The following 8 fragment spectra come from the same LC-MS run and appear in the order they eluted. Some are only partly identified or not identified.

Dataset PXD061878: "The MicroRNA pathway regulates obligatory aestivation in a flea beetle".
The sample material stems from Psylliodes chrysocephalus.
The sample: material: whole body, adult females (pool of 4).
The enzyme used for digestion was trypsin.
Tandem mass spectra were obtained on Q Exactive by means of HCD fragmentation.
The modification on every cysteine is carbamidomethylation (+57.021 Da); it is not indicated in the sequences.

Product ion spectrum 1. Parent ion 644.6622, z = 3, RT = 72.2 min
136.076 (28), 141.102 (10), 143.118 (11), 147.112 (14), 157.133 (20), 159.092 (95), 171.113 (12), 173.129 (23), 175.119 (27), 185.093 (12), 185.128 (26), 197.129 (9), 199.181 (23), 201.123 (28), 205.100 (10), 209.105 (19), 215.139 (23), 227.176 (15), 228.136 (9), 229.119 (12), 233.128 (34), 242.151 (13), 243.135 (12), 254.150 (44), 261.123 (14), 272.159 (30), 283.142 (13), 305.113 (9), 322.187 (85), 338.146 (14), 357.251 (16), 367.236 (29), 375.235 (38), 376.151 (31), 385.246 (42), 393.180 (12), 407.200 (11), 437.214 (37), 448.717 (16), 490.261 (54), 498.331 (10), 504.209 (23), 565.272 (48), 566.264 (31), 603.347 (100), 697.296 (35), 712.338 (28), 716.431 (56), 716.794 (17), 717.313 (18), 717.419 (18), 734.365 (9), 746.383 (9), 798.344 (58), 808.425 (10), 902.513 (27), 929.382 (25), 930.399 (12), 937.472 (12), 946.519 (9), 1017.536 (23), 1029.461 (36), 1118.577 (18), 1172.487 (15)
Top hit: HAEVQFTTDWLLDSLR with an M+1 precursor
Posterior probability: 99%
Other contenders: none
Matched peaks:
136.076 28 unknown
141.102 10 unknown
143.118 11 unknown
147.112 14 unknown
157.133 20 unknown
159.092 95 immonium W
171.113 12 unknown
173.129 23 int. SL-CO
175.119 27 y_1
185.093 12 unknown
185.128 26 unknown
197.129 9 unknown
199.181 23 int. LL-CO
201.123 28 int. SL
205.100 10 unknown
209.105 19 b_2
215.139 23 unknown
227.176 15 int. LL
228.136 9 int. VQ
229.119 12 int. EV
233.128 34 unknown
242.151 13 unknown
243.135 12 unknown
254.150 44 unknown
261.123 14 unknown
272.159 30 unknown
283.142 13 b_5(2+)
305.113 9 unknown
322.187 85 unknown
338.146 14 b_3
357.251 16 unknown
367.236 29 unknown
375.235 38 y_3
376.151 31 unknown
385.246 42 unknown
393.180 12 unknown
407.200 11 b_7(2+)
437.214 37 b_4
448.717 16 b_8-H2O(2+)
490.261 54 y_4
498.331 10 unknown
504.209 23 int. TTDW
565.272 48 b_5
566.264 31 unknown
603.347 100 y_5
697.296 35 unknown
712.338 28 b_6
716.431 56 y_6
716.794 17 unknown
717.313 18 unknown
717.419 18 unknown
734.365 9 unknown
746.383 9 unknown
798.344 58 unknown
808.425 10 unknown
902.513 27 y_7
929.382 25 unknown
930.399 12 unknown
937.472 12 unknown
946.519 9 unknown
1017.536 23 y_8
1029.461 36 b_9
1118.577 18 y_9
1172.487 15 unknown

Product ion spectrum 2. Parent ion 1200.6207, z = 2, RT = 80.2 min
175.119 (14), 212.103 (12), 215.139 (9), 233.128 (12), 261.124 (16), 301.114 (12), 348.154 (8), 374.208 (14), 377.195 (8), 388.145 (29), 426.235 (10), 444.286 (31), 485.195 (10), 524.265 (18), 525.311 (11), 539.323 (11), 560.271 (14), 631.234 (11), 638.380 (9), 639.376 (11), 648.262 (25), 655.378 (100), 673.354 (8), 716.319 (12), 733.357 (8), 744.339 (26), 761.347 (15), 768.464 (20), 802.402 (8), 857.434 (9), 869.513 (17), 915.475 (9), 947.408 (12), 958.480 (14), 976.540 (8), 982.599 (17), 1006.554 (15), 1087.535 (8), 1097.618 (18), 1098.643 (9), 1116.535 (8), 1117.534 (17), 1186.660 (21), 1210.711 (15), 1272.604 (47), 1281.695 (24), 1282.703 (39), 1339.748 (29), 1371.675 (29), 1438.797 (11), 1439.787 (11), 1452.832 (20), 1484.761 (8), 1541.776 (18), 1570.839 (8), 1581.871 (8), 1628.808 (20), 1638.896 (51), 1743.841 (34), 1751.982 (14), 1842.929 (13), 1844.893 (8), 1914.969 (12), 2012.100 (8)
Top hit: ITIGTAVDSGLVANETLGYFMAR with an M+1 precursor
Posterior probability: 99%
Other contenders: none
Matched peaks:
175.119 14 y_1
212.103 12 unknown
215.139 9 b_2
233.128 12 unknown
261.124 16 unknown
301.114 12 unknown
348.154 8 unknown
374.208 14 unknown
377.195 8 y_3
388.145 29 unknown
426.235 10 unknown
444.286 31 unknown
485.195 10 unknown
524.265 18 y_4
525.311 11 unknown
539.323 11 b_6-H2O
560.271 14 unknown
631.234 11 unknown
638.380 9 b_7-H2O
639.376 11 unknown
648.262 25 unknown
655.378 100 unknown
673.354 8 unknown
716.319 12 unknown
733.357 8 unknown
744.339 26 unknown
761.347 15 unknown
768.464 20 unknown
802.402 8 unknown
857.434 9 y_7
869.513 17 unknown
915.475 9 b_10
947.408 12 unknown
958.480 14 y_8
976.540 8 unknown
982.599 17 unknown
1006.554 15 unknown
1087.535 8 y_9
1097.618 18 unknown
1098.643 9 unknown
1116.535 8 unknown
1117.534 17 unknown
1186.660 21 unknown
1210.711 15 unknown
1272.604 47 y_11
1281.695 24 unknown
1282.703 39 unknown
1339.748 29 unknown
1371.675 29 y_12
1438.797 11 unknown
1439.787 11 unknown
1452.832 20 unknown
1484.761 8 y_13
1541.776 18 y_14
1570.839 8 unknown
1581.871 8 unknown
1628.808 20 y_15
1638.896 51 unknown
1743.841 34 y_16
1751.982 14 unknown
1842.929 13 y_17
1844.893 8 unknown
1914.969 12 unknown
2012.100 8 unknown

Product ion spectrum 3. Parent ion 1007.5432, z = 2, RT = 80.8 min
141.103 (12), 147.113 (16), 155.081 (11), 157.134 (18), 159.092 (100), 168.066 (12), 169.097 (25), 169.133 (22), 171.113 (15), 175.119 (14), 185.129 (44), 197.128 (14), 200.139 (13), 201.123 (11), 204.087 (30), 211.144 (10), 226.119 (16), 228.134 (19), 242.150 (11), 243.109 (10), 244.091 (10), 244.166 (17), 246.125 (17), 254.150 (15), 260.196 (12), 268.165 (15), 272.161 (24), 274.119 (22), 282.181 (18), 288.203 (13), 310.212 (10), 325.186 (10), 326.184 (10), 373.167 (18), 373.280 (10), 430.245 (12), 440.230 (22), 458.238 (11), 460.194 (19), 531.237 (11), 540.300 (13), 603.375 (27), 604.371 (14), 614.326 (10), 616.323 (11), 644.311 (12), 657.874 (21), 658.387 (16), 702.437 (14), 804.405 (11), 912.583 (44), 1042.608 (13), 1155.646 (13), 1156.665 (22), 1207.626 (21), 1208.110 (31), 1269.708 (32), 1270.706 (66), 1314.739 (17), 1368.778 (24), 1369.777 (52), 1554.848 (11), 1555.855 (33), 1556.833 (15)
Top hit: ALSWWVN(+0.98)NEPIVTELIK with an M+1 precursor
Posterior probability: 45%
Other contenders: ALSWWVNNEPIVTELIK with an M+2 precursor [30%]; ALSWWVNN(+0.98)EPIVTELIK with an M+1 precursor [15%]
Matched peaks (top candidate):
141.103 12 unknown
147.113 16 y_1
155.081 11 unknown
157.134 18 a_2
159.092 100 immonium W
168.066 12 unknown
169.097 25 unknown
169.133 22 unknown
171.113 15 unknown
175.119 14 unknown
185.129 44 b_2
197.128 14 unknown
200.139 13 unknown
201.123 11 int. LS
204.087 30 unknown
211.144 10 int. PI
226.119 16 unknown
228.134 19 unknown
242.150 11 unknown
243.109 10 unknown
244.091 10 int. NE
244.166 17 a_3
246.125 17 int. SW-CO
254.150 15 b_3-H2O
260.196 12 y_2
268.165 15 unknown
272.161 24 b_3
274.119 22 int. SW
282.181 18 unknown
288.203 13 unknown
310.212 10 int. PIV
325.186 10 unknown
326.184 10 unknown
373.167 18 int. WW
373.280 10 y_3
430.245 12 a_4
440.230 22 b_4-H2O
458.238 11 b_4
460.194 19 unknown
531.237 11 unknown
540.300 13 int. PIVTE
603.375 27 y_5
604.371 14 unknown
614.326 10 unknown
616.323 11 a_5
644.311 12 b_5
657.874 21 unknown
658.387 16 unknown
702.437 14 y_6
804.405 11 unknown
912.583 44 y_8
1042.608 13 unknown
1155.646 13 y_10
1156.665 22 unknown
1207.626 21 unknown
1208.110 31 unknown
1269.708 32 unknown
1270.706 66 y_11
1314.739 17 unknown
1368.778 24 unknown
1369.777 52 y_12
1554.848 11 unknown
1555.855 33 y_13
1556.833 15 unknown

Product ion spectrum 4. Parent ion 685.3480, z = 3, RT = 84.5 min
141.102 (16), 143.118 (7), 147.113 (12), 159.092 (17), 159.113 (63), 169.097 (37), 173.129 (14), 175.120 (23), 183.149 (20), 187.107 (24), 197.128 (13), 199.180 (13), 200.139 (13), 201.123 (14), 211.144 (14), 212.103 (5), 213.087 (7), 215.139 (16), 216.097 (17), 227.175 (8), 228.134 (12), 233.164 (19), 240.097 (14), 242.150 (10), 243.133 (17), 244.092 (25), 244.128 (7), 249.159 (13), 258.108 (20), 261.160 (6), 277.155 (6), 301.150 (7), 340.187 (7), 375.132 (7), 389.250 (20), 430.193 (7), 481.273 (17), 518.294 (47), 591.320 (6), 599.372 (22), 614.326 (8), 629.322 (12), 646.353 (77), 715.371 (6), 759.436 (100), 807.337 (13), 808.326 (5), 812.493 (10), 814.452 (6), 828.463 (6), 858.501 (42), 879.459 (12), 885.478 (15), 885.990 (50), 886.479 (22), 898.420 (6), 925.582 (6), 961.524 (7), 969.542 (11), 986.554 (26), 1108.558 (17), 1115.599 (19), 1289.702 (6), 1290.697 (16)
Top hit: SVNEMTYLEQVLQETLR with an M+1 precursor
Posterior probability: 99%
Other contenders: none
Matched peaks:
141.102 16 unknown
143.118 7 unknown
147.113 12 unknown
159.092 17 unknown
159.113 63 a_2
169.097 37 b_2-H2O
173.129 14 unknown
175.120 23 y_1
183.149 20 unknown
187.107 24 b_2
197.128 13 int. TL-H2O
199.180 13 unknown
200.139 13 int. QV-CO
201.123 14 unknown
211.144 14 unknown
212.103 5 unknown
213.087 7 unknown
215.139 16 int. TL
216.097 17 int. NE-CO
227.175 8 unknown
228.134 12 int. QV
233.164 19 unknown
240.097 14 int. EQ-H2O
242.150 10 int. LQ
243.133 17 int. LE
244.092 25 int. NE
244.128 7 unknown
249.159 13 int. YL-CO
258.108 20 int. EQ
261.160 6 unknown
277.155 6 int. YL
301.150 7 b_3
340.187 7 unknown
375.132 7 int. NEM
389.250 20 y_3
430.193 7 b_4
481.273 17 unknown
518.294 47 y_4
591.320 6 unknown
599.372 22 unknown
614.326 8 unknown
629.322 12 y_5-NH3
646.353 77 y_5
715.371 6 unknown
759.436 100 y_6
807.337 13 b_7-H2O
808.326 5 b_7-NH3
812.493 10 unknown
814.452 6 unknown
828.463 6 unknown
858.501 42 y_7
879.459 12 unknown
885.478 15 unknown
885.990 50 unknown
886.479 22 unknown
898.420 6 unknown
925.582 6 unknown
961.524 7 unknown
969.542 11 y_8-NH3
986.554 26 y_8
1108.558 17 unknown
1115.599 19 y_9
1289.702 6 unknown
1290.697 16 unknown

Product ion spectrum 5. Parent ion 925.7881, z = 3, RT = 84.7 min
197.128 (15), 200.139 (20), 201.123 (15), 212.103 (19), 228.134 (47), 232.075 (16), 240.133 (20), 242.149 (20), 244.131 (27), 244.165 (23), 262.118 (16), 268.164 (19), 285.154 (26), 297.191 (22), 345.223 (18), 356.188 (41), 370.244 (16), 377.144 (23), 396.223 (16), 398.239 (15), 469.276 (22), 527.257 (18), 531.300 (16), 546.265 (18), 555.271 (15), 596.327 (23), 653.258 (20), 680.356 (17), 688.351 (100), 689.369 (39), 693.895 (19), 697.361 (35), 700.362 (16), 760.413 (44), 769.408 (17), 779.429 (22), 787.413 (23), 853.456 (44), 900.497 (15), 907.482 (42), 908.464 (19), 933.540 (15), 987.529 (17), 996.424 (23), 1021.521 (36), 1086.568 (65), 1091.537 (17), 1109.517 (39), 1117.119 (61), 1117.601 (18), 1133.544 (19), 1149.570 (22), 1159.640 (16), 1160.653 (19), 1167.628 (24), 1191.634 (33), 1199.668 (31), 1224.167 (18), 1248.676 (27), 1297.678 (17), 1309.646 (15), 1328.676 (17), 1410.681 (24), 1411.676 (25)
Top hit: VQQILSSDFDMVNFQNFAGTWGIR with an M+2 precursor
Posterior probability: 98%
Other contenders: none
Matched peaks:
197.128 15 unknown
200.139 20 a_2
201.123 15 unknown
212.103 19 unknown
228.134 47 b_2
232.075 16 unknown
240.133 20 unknown
242.149 20 unknown
244.131 27 unknown
244.165 23 unknown
262.118 16 unknown
268.164 19 unknown
285.154 26 unknown
297.191 22 unknown
345.223 18 y_3
356.188 41 b_3
370.244 16 unknown
377.144 23 unknown
396.223 16 unknown
398.239 15 unknown
469.276 22 b_4
527.257 18 unknown
531.300 16 y_4
546.265 18 unknown
555.271 15 unknown
596.327 23 unknown
653.258 20 unknown
680.356 17 unknown
688.351 100 unknown
689.369 39 y_6
693.895 19 unknown
697.361 35 unknown
700.362 16 unknown
760.413 44 y_7
769.408 17 unknown
779.429 22 unknown
787.413 23 unknown
853.456 44 b_8-H2O
900.497 15 unknown
907.482 42 y_8
908.464 19 unknown
933.540 15 unknown
987.529 17 unknown
996.424 23 unknown
1021.521 36 y_9
1086.568 65 unknown
1091.537 17 unknown
1109.517 39 unknown
1117.119 61 unknown
1117.601 18 unknown
1133.544 19 b_10
1149.570 22 y_10
1159.640 16 unknown
1160.653 19 unknown
1167.628 24 unknown
1191.634 33 unknown
1199.668 31 unknown
1224.167 18 unknown
1248.676 27 unknown
1297.678 17 unknown
1309.646 15 unknown
1328.676 17 unknown
1410.681 24 y_12
1411.676 25 y_12 isotope

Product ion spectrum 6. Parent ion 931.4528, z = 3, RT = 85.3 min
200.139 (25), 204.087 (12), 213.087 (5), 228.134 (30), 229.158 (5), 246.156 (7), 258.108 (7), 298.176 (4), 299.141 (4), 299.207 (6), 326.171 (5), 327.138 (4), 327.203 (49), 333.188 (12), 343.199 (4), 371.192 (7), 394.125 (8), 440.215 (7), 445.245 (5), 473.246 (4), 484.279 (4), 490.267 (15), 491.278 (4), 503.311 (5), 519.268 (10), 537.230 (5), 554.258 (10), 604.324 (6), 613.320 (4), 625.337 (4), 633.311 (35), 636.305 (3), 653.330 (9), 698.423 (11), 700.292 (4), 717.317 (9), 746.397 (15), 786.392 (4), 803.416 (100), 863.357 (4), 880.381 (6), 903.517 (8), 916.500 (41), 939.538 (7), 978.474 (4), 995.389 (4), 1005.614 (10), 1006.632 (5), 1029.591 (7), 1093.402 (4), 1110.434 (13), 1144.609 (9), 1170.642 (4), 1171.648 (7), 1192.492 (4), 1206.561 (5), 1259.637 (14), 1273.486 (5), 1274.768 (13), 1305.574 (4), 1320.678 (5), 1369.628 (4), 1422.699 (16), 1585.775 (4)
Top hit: NLVYYPDINNYYDDLLGINWSAR with an M+1 precursor
Posterior probability: 99%
Other contenders: none
Matched peaks:
200.139 25 a_2
204.087 12 unknown
213.087 5 int. PD
228.134 30 b_2
229.158 5 unknown
246.156 7 y_2
258.108 7 unknown
298.176 4 unknown
299.141 4 unknown
299.207 6 a_3
326.171 5 int. PDI
327.138 4 unknown
327.203 49 b_3
333.188 12 y_3
343.199 4 unknown
371.192 7 unknown
394.125 8 int. YDD
440.215 7 int. PDIN
445.245 5 unknown
473.246 4 unknown
484.279 4 unknown
490.267 15 b_4
491.278 4 unknown
503.311 5 unknown
519.268 10 y_4
537.230 5 unknown
554.258 10 int. PDINN
604.324 6 unknown
613.320 4 unknown
625.337 4 a_5
633.311 35 y_5
636.305 3 b_5-NH3
653.330 9 b_5
698.423 11 unknown
700.292 4 unknown
717.317 9 int. PDINNY
746.397 15 y_6
786.392 4 y_7-NH3
803.416 100 y_7
863.357 4 unknown
880.381 6 unknown
903.517 8 unknown
916.500 41 y_8
939.538 7 unknown
978.474 4 unknown
995.389 4 unknown
1005.614 10 unknown
1006.632 5 unknown
1029.591 7 y_9
1093.402 4 unknown
1110.434 13 unknown
1144.609 9 y_10
1170.642 4 unknown
1171.648 7 unknown
1192.492 4 unknown
1206.561 5 unknown
1259.637 14 y_11
1273.486 5 unknown
1274.768 13 unknown
1305.574 4 unknown
1320.678 5 unknown
1369.628 4 unknown
1422.699 16 y_12
1585.775 4 y_13

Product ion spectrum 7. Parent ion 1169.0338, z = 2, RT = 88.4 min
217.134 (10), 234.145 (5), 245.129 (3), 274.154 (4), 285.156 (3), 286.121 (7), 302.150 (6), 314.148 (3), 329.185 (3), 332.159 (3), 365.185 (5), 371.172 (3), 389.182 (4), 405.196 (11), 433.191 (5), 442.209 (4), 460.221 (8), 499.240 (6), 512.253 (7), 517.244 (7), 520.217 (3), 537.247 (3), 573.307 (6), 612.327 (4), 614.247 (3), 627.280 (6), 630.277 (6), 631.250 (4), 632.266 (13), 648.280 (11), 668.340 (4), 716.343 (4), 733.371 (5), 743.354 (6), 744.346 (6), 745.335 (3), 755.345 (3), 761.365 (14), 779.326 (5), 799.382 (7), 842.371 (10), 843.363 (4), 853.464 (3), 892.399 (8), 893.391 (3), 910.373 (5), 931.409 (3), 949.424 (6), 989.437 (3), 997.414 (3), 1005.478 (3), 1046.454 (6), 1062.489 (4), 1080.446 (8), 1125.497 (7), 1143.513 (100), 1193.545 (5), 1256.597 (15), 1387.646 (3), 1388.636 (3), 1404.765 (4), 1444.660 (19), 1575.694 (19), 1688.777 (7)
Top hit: MGPFSQIMGMIPGFSQDFMSK with an M+1 precursor
Posterior probability: 99%
Other contenders: none
Matched peaks:
217.134 10 int. PF-CO
234.145 5 y_2
245.129 3 int. PF
274.154 4 unknown
285.156 3 unknown
286.121 7 b_3
302.150 6 int. GPF
314.148 3 int. PFS-H2O
329.185 3 unknown
332.159 3 int. PFS
365.185 5 y_3
371.172 3 unknown
389.182 4 int. GPFS
405.196 11 a_4
433.191 5 b_4
442.209 4 unknown
460.221 8 int. PFSQ
499.240 6 unknown
512.253 7 y_4
517.244 7 int. PGFSQ
520.217 3 b_5
537.247 3 unknown
573.307 6 int. PFSQI
612.327 4 unknown
614.247 3 unknown
627.280 6 y_5
630.277 6 unknown
631.250 4 b_6-NH3
632.266 13 int. PGFSQD
648.280 11 b_6
668.340 4 unknown
716.343 4 unknown
733.371 5 a_7
743.354 6 b_7-H2O
744.346 6 unknown
745.335 3 unknown
755.345 3 y_6
761.365 14 b_7
779.326 5 unknown
799.382 7 unknown
842.371 10 y_7
843.363 4 unknown
853.464 3 unknown
892.399 8 b_8
893.391 3 unknown
910.373 5 unknown
931.409 3 b_9-H2O
949.424 6 b_9
989.437 3 y_8
997.414 3 unknown
1005.478 3 unknown
1046.454 6 y_9
1062.489 4 unknown
1080.446 8 unknown
1125.497 7 y_10-H2O
1143.513 100 y_10
1193.545 5 b_11
1256.597 15 y_11
1387.646 3 y_12
1388.636 3 unknown
1404.765 4 unknown
1444.660 19 y_13
1575.694 19 y_14
1688.777 7 y_15

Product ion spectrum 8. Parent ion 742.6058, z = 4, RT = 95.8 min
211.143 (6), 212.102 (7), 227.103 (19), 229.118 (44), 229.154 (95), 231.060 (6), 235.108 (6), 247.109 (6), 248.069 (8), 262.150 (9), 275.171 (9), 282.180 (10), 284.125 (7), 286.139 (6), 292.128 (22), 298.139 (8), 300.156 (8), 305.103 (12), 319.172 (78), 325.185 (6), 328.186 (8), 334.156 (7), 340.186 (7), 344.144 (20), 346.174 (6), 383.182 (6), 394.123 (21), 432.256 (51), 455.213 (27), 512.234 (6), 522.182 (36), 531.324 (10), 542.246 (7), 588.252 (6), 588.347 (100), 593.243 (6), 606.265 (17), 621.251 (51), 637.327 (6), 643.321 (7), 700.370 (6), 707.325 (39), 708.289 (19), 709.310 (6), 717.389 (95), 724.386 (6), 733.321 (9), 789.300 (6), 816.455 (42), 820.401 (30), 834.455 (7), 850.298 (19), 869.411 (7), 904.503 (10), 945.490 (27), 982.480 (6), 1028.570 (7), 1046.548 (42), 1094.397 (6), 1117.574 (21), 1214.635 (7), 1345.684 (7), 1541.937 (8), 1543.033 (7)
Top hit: DDYQVSCPELDSLVDLATEVEGVLGSR with an M+1 precursor
Posterior probability: 99%
Other contenders: none
Matched peaks:
211.143 6 unknown
212.102 7 unknown
227.103 19 int. PE
229.118 44 int. LD
229.154 95 unknown
231.060 6 b_2
235.108 6 unknown
247.109 6 unknown
248.069 8 int. SC
262.150 9 y_2
275.171 9 unknown
282.180 10 unknown
284.125 7 unknown
286.139 6 int. VEG
292.128 22 int. YQ
298.139 8 unknown
300.156 8 int. DLA
305.103 12 unknown
319.172 78 y_3
325.185 6 unknown
328.186 8 int. LVD
334.156 7 unknown
340.186 7 int. PEL
344.144 20 unknown
346.174 6 unknown
383.182 6 unknown
394.123 21 b_3
432.256 51 y_4
455.213 27 int. PELD
512.234 6 unknown
522.182 36 b_4
531.324 10 y_5
542.246 7 int. PELDS
588.252 6 unknown
588.347 100 y_6
593.243 6 unknown
606.265 17 unknown
621.251 51 b_5
637.327 6 unknown
643.321 7 unknown
700.370 6 y_7-NH3
707.325 39 unknown
708.289 19 b_6
709.310 6 unknown
717.389 95 y_7
724.386 6 unknown
733.321 9 unknown
789.300 6 unknown
816.455 42 y_8
820.401 30 unknown
834.455 7 unknown
850.298 19 b_7-H2O
869.411 7 unknown
904.503 10 unknown
945.490 27 y_9
982.480 6 unknown
1028.570 7 unknown
1046.548 42 y_10
1094.397 6 b_9
1117.574 21 y_11
1214.635 7 unknown
1345.684 7 y_13
1541.937 8 unknown
1543.033 7 unknown